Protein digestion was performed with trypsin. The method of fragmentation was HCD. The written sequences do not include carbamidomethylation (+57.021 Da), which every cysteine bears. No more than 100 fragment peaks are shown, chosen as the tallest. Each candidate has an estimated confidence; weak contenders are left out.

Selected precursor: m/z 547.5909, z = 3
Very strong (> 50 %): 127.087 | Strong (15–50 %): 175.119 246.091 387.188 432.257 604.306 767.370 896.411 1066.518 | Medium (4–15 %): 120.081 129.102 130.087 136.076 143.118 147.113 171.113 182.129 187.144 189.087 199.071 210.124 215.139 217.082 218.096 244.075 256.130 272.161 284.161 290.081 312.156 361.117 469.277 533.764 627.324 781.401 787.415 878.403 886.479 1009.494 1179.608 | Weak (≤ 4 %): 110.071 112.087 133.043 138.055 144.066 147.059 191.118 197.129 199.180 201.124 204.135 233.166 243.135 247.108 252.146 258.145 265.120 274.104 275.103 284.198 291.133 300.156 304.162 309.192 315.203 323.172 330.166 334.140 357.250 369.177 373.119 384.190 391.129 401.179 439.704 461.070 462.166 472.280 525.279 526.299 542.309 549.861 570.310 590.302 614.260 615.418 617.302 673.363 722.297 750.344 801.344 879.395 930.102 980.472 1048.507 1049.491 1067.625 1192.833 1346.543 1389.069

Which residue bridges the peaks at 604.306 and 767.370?
Observed 163.064, residue mass 163.063, matched to tyrosine (Y).

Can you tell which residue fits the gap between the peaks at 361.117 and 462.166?
Gap: 101.049 | Match: threonine (T) | Residue mass: 101.048

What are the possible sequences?
(carb)-AMDTLGIEYGDKER
How sure: 99%

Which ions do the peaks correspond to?
175.119 [y1+], 304.162 [y2+], 432.257 [y3+], 604.306 [y5+], 767.370 [y6+], 384.190 [y6++], 896.411 [y7+], 1009.494 [y8+], 1066.518 [y9+], 533.764 [y9++], 1179.608 [y10+], 590.302 [y10++], 246.091 [b2+], 361.117 [b3+], 462.166 [b4+], 750.344 [y6-NH3+], 878.403 [y7-H2O+], 439.704 [y7-H2O++], 1048.507 [y9-H2O+], 1049.491 [y9-NH3+], 614.260 [b6-H2O+], 218.096 [a2+], 143.118 [int(LG-CO)], 171.113 [int(LG)], 187.144 [int(TL-CO)], 189.087 [int(DT-CO)], 197.129 [int(TL-H2O)], 199.071 [int(DT-H2O)], 215.139 [int(TL)], 217.082 [int(DT)], 243.135 [int(IE)], 258.145 [int(KE)], 272.161 [int(TLG)], 284.198 [int(LGI)], 300.156 [int(GIE)], 312.156 [int(DTL-H2O)], 330.166 [int(DTL)], 387.188 [int(DTLG)], 112.087 [imm R-NH3], 136.076 [imm Y]